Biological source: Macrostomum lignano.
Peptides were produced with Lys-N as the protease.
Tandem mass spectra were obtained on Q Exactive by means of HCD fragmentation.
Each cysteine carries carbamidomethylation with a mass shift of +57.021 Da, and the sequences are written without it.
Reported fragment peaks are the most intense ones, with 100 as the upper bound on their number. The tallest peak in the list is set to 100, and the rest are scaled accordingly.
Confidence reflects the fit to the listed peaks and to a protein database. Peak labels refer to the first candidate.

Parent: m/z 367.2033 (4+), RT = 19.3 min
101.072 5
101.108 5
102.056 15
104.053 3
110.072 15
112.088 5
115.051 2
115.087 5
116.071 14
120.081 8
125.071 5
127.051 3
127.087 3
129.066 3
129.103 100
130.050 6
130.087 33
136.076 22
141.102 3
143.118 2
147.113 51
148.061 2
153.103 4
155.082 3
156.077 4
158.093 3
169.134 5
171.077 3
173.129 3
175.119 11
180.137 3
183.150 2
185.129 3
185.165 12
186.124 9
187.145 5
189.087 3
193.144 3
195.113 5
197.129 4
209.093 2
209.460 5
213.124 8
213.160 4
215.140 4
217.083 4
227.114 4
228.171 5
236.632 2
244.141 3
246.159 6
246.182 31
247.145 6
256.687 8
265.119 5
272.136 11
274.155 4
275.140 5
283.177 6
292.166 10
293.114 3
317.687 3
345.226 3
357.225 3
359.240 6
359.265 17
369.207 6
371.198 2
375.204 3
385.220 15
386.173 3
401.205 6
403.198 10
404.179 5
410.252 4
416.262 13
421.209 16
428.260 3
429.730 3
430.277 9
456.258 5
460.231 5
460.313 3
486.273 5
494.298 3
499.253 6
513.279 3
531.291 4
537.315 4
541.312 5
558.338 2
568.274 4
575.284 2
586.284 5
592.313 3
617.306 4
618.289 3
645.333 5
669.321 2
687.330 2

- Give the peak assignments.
  y1 147.113, y2 246.182, y3 359.265, y3++ 180.137, y4 460.313, b2 292.166, b3 421.209, b5 575.284, b8++ 460.231, y1-H2O 129.103, y1-NH3 130.087, y2-H2O 228.171, b2-H2O 274.155, b2-NH3 275.140, b3-H2O 403.198, b3-NH3 404.179, a1 101.108, internal PGK 283.177, internal PGKTD 499.253, internal PGKTDS 586.284, imm E 102.056, imm Y 136.076

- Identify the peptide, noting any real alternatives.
  KYEPGKTDSTLVK, probability 99%

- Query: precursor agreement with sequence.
  m/z calculated: 367.2029. Resulting error: +1.1 ppm.